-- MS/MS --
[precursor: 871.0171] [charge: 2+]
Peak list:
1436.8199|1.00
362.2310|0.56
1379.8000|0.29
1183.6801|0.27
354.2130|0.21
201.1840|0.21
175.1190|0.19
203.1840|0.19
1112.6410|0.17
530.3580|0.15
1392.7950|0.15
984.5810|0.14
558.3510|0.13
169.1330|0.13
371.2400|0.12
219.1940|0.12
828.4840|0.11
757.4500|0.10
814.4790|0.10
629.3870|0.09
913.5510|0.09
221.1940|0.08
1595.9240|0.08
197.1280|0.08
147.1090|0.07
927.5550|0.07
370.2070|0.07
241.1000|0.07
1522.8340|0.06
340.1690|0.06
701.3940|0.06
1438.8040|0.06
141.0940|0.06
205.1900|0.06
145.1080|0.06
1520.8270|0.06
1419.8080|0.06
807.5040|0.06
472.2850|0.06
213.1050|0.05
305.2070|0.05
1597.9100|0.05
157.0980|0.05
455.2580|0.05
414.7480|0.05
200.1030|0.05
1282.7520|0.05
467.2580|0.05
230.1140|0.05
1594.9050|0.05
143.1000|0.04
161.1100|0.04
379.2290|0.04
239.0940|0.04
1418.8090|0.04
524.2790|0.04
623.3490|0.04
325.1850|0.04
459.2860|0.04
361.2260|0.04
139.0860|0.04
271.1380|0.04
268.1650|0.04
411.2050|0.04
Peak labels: y1 +R at 175.1190, y3 +PV at 371.2400, y4 +T at 472.2850, y6 +TQ at 701.3940, y7 +I at 814.4790, y8 +V at 913.5510, y9 +A at 984.5810, y10 +Q at 1112.6410, y11 +A at 1183.6801, y12 +V at 1282.7520, y13 +P at 1379.8000, b1 +(itraq8)-G at 362.2310, b2 +P at 459.2860, b3 +V at 558.3510, b4 +A at 629.3870, b5 +Q at 757.4500, b6 +A at 828.4840, b7 +V at 927.5550, y3-NH3 at 354.2130, y4-NH3 at 455.2580, a3 at 530.3580, int PV-CO at 169.1330, int PV at 197.1280, int AQ at 200.1030, int TQ at 230.1140, int PVA at 268.1650, int AQA at 271.1380, int VAQA at 370.2070, int PVAQA at 467.2580
First choice: (itraq8)-GPVAQAVITQTPVR, 99%
Elemental formula: C70[13C]7H133N22[15N]O22
Monoisotopic mass: 1740.0201 Da
Precursor mass error: -0.2 ppm
Bond coverage: 11 of 13
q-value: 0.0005
Protein's organism: Phaeodactylum tricornutum

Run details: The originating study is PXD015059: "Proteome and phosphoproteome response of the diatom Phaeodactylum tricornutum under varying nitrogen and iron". In terms of species, the sample is from Phaeodactylum tricornutum. Conditions of this sample: material: cells. Proteolytic enzyme: trypsin. Spectra from LTQ Orbitrap Velos.